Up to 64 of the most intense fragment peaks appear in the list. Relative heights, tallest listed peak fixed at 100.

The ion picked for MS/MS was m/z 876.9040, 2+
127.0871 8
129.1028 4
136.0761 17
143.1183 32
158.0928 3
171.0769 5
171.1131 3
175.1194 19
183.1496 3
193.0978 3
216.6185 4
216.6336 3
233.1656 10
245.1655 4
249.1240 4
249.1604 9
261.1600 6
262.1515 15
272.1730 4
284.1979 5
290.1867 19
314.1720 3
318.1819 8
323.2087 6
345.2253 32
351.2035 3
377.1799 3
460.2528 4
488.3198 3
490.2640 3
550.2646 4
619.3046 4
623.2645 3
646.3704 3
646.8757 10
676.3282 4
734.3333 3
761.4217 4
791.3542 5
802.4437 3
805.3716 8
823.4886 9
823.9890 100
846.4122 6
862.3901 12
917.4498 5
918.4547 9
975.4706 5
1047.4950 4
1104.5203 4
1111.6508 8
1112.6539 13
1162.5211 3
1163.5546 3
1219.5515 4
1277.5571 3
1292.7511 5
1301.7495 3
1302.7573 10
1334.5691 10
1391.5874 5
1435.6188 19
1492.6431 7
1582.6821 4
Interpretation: [Carbamidomethyl]-IFTGDDELADELDSR - likely, 70%; IFTGDDELADE[Carbamidomethyl]LDSR - unlikely, 5%; IFTGDDE[Carbamidomethyl]LADELDSR - unlikely, 5%; another sequence or form - unlikely, 20%
Too few site-determining ions to place the modification firmly.
Precursor neutral mass: 1751.793 Da
Explained peaks, taking the likeliest candidate:
127.0871 8 none
129.1028 4 none
136.0761 17 none
143.1183 32 a1
158.0928 3 y1-17
171.0769 5 none
171.1131 3 b1
175.1194 19 y1
183.1496 3 none
193.0978 3 none
216.6185 4 none
216.6336 3 none
233.1656 10 none
245.1655 4 none
249.1240 4 none
249.1604 9 none
261.1600 6 none
262.1515 15 y2
272.1730 4 none
284.1979 5 none
290.1867 19 a2
314.1720 3 int. ELA
318.1819 8 b2
323.2087 6 none
345.2253 32 none
351.2035 3 none
377.1799 3 y3
460.2528 4 none
488.3198 3 none
490.2640 3 y4
550.2646 4 none
619.3046 4 y5
623.2645 3 none
646.3704 3 none
646.8757 10 none
676.3282 4 none
734.3333 3 y6
761.4217 4 none
791.3542 5 none
802.4437 3 none
805.3716 8 y7
823.4886 9 none
823.9890 100 none
846.4122 6 none
862.3901 12 none
917.4498 5 none
918.4547 9 y8
975.4706 5 none
1047.4950 4 y9
1104.5203 4 none
1111.6508 8 none
1112.6539 13 none
1162.5211 3 y10
1163.5546 3 none
1219.5515 4 none
1277.5571 3 y11
1292.7511 5 none
1301.7495 3 none
1302.7573 10 none
1334.5691 10 y12
1391.5874 5 none
1435.6188 19 y13
1492.6431 7 none
1582.6821 4 y14

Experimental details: Sample organism: Methanococcus maripaludis. Protease: trypsin. The spectra come from Q Exactive, and fragmentation was by HCD.